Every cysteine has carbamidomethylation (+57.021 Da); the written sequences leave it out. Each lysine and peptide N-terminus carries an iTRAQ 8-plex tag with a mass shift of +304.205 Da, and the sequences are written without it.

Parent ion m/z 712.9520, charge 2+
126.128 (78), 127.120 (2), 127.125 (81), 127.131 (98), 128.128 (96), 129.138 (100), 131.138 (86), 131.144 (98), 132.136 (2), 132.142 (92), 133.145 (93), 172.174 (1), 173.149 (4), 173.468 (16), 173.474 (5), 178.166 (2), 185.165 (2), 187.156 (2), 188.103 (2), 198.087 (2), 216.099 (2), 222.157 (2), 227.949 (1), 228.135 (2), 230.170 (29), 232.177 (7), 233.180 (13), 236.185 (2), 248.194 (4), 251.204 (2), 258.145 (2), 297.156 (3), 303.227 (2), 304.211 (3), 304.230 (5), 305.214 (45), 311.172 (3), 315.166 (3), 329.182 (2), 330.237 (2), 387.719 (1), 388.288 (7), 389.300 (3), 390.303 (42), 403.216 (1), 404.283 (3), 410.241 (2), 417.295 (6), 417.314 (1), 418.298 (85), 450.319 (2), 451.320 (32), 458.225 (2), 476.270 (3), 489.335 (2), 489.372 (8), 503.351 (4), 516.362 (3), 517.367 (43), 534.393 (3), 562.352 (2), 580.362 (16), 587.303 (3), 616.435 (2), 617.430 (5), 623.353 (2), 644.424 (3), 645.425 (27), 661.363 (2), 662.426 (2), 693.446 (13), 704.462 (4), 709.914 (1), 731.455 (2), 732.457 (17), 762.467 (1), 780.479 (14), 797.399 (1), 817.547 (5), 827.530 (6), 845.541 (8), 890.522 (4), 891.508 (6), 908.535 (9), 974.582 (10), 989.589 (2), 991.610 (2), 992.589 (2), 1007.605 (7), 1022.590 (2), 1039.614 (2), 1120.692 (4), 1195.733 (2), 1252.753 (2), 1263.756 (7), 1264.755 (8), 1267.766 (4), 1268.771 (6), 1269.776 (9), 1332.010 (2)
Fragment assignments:
451.320  y1 +K
580.362  y2 +E
693.446  y3 +L
780.479  y4 +S
908.535  y5 +Q
1007.605  y6 +V
418.298  b1 +L
517.367  b2 +V
645.425  b3 +Q
732.457  b4 +S
845.541  b5 +L
974.582  b6 +E
562.352  y2-H2O
762.467  y4-H2O
890.522  y5-H2O
891.508  y5-NH3
989.589  y6-H2O
827.530  b5-H2O
390.303  a1
489.372  a2
617.430  a3
704.462  a4
817.547  a5
297.156  int. VQS-H2O
311.172  int. QSL-H2O
315.166  int. VQS
329.182  int. QSL
458.225  int. QSLE
305.214  cleaved tag
Call: LVQSLEK
Estimated confidence: firm
Monoisotopic mass: 1423.8860 Da | Cleavages seen: 6 of 6 | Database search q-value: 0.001 | Protein: Eukaryotic peptide chain release factor subunit 1 (SUP45, P12385) | Taxon: Saccharomyces cerevisiae | Neutral mass: 1423.889 Da | Order not fixed by the main ion series: none

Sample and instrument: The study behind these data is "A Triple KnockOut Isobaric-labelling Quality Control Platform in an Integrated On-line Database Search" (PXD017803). The sample was sourced from Saccharomyces cerevisiae. The protease used was trypsin. Spectra were acquired by HCD fragmentation.